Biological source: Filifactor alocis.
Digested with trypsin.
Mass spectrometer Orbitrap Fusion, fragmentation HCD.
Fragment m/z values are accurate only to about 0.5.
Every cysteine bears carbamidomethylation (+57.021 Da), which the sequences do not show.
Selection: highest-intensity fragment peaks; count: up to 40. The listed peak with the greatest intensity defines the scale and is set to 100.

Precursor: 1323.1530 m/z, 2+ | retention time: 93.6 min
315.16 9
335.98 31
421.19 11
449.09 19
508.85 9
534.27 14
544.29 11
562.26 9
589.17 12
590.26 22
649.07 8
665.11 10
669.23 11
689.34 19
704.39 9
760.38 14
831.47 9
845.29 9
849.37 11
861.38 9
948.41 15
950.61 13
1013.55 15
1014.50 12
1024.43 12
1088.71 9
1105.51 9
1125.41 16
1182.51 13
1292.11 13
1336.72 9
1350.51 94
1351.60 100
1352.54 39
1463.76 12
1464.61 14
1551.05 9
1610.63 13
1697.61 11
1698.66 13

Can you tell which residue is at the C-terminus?
Lysine, written K.

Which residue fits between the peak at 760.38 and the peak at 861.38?
Gap: 101.00 | Match: threonine (T) | Residue mass: 101.05

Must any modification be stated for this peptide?
Yes, it carries oxidation on M11.

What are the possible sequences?
GYDILSAEVSM[Oxidation]IPQTYTAVEGSAVK (confident)

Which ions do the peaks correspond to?
| m/z | ion |
|---|---|
| 1351.60 | y13+i |
| 1350.51 | y13 |
| 335.98 | b3 |
| 590.26 | y6 |
| 689.34 | y7 |
| 449.09 | b4 |
| 1125.41 | y11 |
| 948.41 | b9 |
| 534.27 | a5 |
| 760.38 | y8 |
| 1182.51 | b11 |
| 1698.66 | y16+i |
| 1610.63 | y15 |
| 1024.43 | y10 |
| 1463.76 | y14 |
| 1697.61 | y16 |
| 849.37 | b8 |
| 544.29 | b5-18 |
| 421.19 | a4 |
| 831.47 | b8-18 |
| 562.26 | b5 |
| 861.38 | y9 |
| 649.07 | b6 |